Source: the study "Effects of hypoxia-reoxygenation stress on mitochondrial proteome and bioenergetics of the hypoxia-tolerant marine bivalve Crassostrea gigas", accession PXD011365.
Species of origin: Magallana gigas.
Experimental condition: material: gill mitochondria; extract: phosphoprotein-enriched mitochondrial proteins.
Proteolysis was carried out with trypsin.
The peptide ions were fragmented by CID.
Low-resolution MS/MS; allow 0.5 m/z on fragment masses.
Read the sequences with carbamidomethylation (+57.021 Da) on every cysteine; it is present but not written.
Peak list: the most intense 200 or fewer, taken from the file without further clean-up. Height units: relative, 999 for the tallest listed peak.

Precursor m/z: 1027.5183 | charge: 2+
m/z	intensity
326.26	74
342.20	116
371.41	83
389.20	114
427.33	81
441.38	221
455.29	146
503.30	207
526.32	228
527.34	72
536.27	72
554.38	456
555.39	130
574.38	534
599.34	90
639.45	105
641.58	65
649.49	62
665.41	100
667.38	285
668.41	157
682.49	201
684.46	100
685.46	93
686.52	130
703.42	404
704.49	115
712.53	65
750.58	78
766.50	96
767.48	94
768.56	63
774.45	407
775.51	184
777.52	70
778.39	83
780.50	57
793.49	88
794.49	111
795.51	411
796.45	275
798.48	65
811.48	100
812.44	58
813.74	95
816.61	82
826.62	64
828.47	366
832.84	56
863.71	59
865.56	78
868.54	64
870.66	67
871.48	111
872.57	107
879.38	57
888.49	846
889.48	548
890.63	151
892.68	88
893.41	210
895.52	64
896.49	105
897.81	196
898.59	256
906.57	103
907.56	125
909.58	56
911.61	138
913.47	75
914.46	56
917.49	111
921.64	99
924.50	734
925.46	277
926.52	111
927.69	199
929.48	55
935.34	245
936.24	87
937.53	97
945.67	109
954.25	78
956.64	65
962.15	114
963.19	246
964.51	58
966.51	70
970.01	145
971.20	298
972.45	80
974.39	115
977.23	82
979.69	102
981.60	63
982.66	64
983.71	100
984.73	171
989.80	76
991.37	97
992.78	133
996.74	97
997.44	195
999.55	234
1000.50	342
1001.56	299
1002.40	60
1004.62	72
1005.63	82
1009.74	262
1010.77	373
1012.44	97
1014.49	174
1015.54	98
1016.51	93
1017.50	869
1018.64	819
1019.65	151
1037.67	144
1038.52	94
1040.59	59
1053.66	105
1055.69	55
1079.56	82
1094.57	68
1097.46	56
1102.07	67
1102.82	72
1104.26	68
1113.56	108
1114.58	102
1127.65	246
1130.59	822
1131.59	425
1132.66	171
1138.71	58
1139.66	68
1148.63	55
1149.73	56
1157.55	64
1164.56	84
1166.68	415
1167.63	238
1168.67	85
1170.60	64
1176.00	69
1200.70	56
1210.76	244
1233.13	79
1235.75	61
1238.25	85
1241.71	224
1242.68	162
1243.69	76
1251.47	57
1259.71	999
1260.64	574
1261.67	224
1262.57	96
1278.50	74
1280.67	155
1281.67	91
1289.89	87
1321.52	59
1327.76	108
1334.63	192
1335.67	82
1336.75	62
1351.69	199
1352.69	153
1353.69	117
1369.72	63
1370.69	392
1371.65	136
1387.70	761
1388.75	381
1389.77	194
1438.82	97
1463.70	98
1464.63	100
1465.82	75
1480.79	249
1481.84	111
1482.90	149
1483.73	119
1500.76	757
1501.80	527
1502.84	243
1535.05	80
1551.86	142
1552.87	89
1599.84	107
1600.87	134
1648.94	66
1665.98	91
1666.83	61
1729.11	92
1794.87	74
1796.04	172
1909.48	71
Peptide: LPDEVLQEIENAEANELK 0.99
Mods: none | Precursor error: +0.3 ppm | Cleavages seen: 15 of 17 | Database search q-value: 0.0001 | Species: Magallana gigas | Neutral mass: 2053.022 Da
Fragment assignments:
m/z 326.26: b3
m/z 389.20: y3
m/z 427.33: a4
m/z 455.29: b4
m/z 503.30: y4
m/z 526.32: a5
m/z 536.27: b5-H2O
m/z 554.38: b5
m/z 555.39: b5 13C
m/z 574.38: y5
m/z 639.45: a6
m/z 649.49: b6-H2O
m/z 667.38: b6
m/z 668.41: b6 13C
m/z 703.42: y6
m/z 704.49: y6 13C
m/z 774.45: y7
m/z 775.51: y7 13C
m/z 777.52: b7-H2O
m/z 778.39: b7-NH3
m/z 795.51: b7
m/z 796.45: b7 13C
m/z 871.48: y8-NH3
m/z 888.49: y8
m/z 889.48: y8 13C
m/z 896.49: a8
m/z 906.57: b8-H2O
m/z 907.56: b8-NH3
m/z 924.50: b8
m/z 925.46: b8 13C
m/z 971.20: y17++
m/z 999.55: y9-H2O
m/z 1000.50: y9-NH3
m/z 1017.50: y9
m/z 1037.67: b9
m/z 1038.52: b9 13C
m/z 1113.56: y10-NH3
m/z 1130.59: y10
m/z 1131.59: y10 13C
m/z 1138.71: a10
m/z 1148.63: b10-H2O
m/z 1149.73: b10-NH3
m/z 1166.68: b10
m/z 1167.63: b10 13C
m/z 1259.71: y11
m/z 1260.64: y11 13C
m/z 1280.67: b11
m/z 1281.67: b11 13C
m/z 1351.69: b12
m/z 1352.69: b12 13C
m/z 1369.72: y12-H2O
m/z 1370.69: y12-NH3
m/z 1371.65: y12-NH3 13C
m/z 1387.70: y12
m/z 1388.75: y12 13C
m/z 1463.70: b13-NH3
m/z 1464.63: b13-NH3 13C
m/z 1480.79: b13
m/z 1481.84: b13 13C
m/z 1500.76: y13
m/z 1501.80: y13 13C
m/z 1551.86: b14
m/z 1552.87: b14 13C
m/z 1599.84: y14
m/z 1648.94: b15-NH3
m/z 1794.87: b16